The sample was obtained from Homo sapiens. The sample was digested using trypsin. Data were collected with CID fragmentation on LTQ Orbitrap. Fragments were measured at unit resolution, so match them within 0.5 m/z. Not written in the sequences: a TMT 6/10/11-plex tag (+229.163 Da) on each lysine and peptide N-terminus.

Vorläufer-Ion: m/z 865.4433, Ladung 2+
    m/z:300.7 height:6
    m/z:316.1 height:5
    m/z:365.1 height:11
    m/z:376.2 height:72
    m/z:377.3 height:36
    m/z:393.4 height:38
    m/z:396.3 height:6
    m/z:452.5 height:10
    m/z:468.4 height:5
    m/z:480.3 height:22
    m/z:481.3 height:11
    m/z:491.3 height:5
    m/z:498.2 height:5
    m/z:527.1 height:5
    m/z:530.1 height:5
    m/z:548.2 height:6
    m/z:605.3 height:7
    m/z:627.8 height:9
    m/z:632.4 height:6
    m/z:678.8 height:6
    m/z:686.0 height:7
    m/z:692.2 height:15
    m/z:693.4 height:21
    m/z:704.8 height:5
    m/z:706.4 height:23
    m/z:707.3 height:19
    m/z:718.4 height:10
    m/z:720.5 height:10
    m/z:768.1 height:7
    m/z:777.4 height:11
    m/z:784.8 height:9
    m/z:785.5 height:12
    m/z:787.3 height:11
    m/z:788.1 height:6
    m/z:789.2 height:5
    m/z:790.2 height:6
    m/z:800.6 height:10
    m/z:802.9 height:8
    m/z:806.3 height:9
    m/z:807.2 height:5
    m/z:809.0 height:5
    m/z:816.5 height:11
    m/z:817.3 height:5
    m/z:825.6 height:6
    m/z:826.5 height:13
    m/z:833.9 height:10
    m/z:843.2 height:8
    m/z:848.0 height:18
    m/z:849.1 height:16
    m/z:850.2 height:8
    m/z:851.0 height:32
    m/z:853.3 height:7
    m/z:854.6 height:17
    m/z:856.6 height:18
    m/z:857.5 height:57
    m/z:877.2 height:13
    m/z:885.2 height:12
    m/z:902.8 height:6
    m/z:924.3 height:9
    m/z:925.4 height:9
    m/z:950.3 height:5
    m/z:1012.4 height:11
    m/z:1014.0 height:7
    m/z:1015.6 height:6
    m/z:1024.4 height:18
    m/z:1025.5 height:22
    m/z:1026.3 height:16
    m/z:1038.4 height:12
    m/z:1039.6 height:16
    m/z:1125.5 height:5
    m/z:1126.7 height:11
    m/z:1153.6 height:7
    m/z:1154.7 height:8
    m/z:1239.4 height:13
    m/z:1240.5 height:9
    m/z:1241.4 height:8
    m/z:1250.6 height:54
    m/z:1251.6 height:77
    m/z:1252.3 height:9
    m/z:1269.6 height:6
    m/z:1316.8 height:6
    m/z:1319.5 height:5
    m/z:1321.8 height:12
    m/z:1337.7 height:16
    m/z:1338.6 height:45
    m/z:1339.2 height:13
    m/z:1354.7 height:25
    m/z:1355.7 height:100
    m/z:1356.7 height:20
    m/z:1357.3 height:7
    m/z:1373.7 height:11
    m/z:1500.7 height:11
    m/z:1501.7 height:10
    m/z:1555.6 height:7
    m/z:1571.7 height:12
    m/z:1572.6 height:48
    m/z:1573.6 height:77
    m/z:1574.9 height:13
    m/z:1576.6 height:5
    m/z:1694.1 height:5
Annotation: y1 376.2, y9 1250.6, b1 393.4, b10 1354.7, b4 706.4, b2 480.3, parent-H2O++ 856.6, y7 1024.4, y10 1337.7, a1 365.1, y8 1153.6, y3 605.3, y2 491.3, b8 1125.5
ID: YSPEFANSNDK [high, 99%]
Formula: C71[13C]8H118N16[15N]2O25
Theoretical neutral mass: 1728.8725 Da
Precursor mass error: -0.2 ppm
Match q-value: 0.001
Protein: Dehydrodolichyl diphosphate synthase complex subunit NUS1 (NUS1, Q96E22)
Organism: Homo sapiens